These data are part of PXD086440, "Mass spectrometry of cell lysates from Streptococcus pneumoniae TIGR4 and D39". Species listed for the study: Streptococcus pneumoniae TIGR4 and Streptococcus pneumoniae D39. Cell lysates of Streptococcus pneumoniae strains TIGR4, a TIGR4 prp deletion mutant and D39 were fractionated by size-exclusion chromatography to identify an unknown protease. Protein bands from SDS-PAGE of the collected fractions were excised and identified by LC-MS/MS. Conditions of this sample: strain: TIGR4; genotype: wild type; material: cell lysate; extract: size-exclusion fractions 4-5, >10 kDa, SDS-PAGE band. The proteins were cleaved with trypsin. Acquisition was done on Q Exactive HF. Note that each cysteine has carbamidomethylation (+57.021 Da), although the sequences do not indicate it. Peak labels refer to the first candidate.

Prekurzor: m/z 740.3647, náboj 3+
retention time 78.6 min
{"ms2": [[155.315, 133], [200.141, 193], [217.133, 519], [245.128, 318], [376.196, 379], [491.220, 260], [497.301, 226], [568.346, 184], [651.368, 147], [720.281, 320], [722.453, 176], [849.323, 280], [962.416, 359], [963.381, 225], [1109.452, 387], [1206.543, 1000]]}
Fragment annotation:
  200.141 a2
  217.133 int. PF-CO
  245.128 int. PF
  376.196 y3
  491.220 y4
  497.301 b5
  568.346 b6
  720.281 y6
  849.323 y7
  962.416 y8
  1206.543 y10
Assignment: QVVAVATACIPFLENDDSNR
Confidence: 90%
Other candidates: none
Chemical formula: C94H151N27O33S | Explained intensity: 79% | Bonds covered: 8 of 19 | Protein match: DNA-directed RNA polymerase subunit beta (rpoB, Q04IK6) | Taxon: Streptococcus pneumoniae | Observed mass: 2218.072 Da